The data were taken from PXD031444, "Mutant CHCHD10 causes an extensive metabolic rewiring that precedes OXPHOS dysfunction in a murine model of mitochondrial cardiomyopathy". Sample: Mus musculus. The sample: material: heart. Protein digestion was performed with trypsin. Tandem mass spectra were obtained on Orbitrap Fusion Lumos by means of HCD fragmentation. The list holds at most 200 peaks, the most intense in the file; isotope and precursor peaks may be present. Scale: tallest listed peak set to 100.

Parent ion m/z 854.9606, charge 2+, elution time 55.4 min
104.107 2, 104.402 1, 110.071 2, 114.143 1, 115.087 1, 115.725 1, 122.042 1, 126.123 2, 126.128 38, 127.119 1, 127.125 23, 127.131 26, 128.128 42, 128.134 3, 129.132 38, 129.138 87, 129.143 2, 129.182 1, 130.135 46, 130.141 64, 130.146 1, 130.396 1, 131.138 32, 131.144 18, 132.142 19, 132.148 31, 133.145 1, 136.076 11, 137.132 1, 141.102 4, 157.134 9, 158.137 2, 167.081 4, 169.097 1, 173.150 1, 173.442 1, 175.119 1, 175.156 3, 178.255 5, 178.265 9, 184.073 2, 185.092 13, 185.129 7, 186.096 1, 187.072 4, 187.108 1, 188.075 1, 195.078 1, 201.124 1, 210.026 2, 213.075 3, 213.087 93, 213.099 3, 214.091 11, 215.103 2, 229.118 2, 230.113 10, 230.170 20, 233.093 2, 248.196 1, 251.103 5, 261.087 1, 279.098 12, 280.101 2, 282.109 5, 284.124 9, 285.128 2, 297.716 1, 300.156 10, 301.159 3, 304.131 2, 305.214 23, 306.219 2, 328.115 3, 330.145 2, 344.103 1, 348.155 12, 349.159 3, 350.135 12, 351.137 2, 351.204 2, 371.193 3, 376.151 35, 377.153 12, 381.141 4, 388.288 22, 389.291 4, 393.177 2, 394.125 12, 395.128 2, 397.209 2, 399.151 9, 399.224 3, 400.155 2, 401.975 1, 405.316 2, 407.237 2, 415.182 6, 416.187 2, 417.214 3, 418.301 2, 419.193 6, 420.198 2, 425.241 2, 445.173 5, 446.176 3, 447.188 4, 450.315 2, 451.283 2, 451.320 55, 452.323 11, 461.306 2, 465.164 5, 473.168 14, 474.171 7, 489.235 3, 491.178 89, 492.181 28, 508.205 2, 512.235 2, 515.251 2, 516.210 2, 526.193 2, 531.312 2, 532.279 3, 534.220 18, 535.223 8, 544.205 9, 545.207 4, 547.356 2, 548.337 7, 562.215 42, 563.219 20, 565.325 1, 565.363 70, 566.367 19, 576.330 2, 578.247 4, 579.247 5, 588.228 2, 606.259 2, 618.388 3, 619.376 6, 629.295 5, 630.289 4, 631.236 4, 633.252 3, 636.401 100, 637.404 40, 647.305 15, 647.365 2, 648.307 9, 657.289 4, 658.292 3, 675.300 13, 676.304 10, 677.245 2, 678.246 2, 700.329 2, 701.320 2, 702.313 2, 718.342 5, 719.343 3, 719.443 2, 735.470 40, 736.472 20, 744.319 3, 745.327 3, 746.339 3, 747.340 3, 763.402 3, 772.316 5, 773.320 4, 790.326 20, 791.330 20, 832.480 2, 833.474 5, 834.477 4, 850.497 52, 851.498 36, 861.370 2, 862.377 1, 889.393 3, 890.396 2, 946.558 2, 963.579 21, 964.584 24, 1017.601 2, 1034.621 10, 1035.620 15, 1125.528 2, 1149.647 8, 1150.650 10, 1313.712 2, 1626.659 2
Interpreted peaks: 126.123: reporter ion | 126.128: reporter ion | 127.119: reporter ion | 127.125: reporter ion | 127.131: reporter ion | 128.128: reporter ion | 128.134: reporter ion | 129.132: reporter ion | 129.138: reporter ion | 129.143: reporter ion | 130.135: reporter ion | 130.141: reporter ion | 130.146: reporter ion | 131.138: reporter ion | 131.144: reporter ion | 132.142: reporter ion | 132.148: reporter ion | 133.145: reporter ion | 136.076: Y immonium | 157.134: a_2 | 158.137: a_2 isotope | 185.129: b_2 | 284.124: int. APD | 285.128: int. APD isotope | 300.156: int. DAL | 301.159: int. DAL isotope | 305.214: whole tag | 306.219: whole tag isotope | 350.135: int. YDA | 351.137: int. YDA isotope | 376.151: int. PDY | 377.153: int. PDY isotope | 394.125: int. DYD | 395.128: int. DYD isotope | 397.209: b_4 | 399.224: int. ALDV | 415.182: int. DALD | 416.187: int. DALD isotope | 447.188: int. APDY | 451.320: y_1 | 452.323: y_1 isotope | 465.164: int. DYDA | 491.178: int. PDYD | 492.181: int. PDYD isotope | 547.356: y_2-H2O | 548.337: y_2-NH3 | 562.215: int. PDYDA | 563.219: int. PDYDA isotope | 565.363: y_2 | 566.367: y_2 isotope | 618.388: y_3-H2O | 619.376: y_3-NH3 | 636.401: y_3 | 637.404: y_3 isotope | 647.305: a_6 | 648.307: a_6 isotope | 657.289: b_6-H2O | 658.292: b_6-H2O isotope | 675.300: b_6 | 676.304: b_6 isotope | 718.342: a_7 | 719.343: a_7 isotope | 735.470: y_4 | 736.472: y_4 isotope | 746.339: b_7 | 747.340: b_7 isotope | 832.480: y_5-H2O | 833.474: y_5-NH3 | 834.477: y_5-NH3 isotope | 850.497: y_5 | 851.498: y_5 isotope | 946.558: y_6-NH3 | 963.579: y_6 | 964.584: y_6 isotope | 1017.601: y_7-NH3 | 1034.621: y_7 | 1149.647: y_8 | 1150.650: y_8 isotope
Suggested sequence: LAPDYDALDVANK(+304.21) [high, 98%]
Formula: C70[13C]7H122N16[15N]2O25
Monoisotopic mass: 1707.9004 Da
Mass error: +3.7 ppm
Bond coverage: 10 of 12
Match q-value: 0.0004
Protein: Large ribosomal subunit protein uL23 (Rpl23a, P62751)
Residues: 140-152
Taxon: Mus musculus
Precursor neutral mass: 1707.907 Da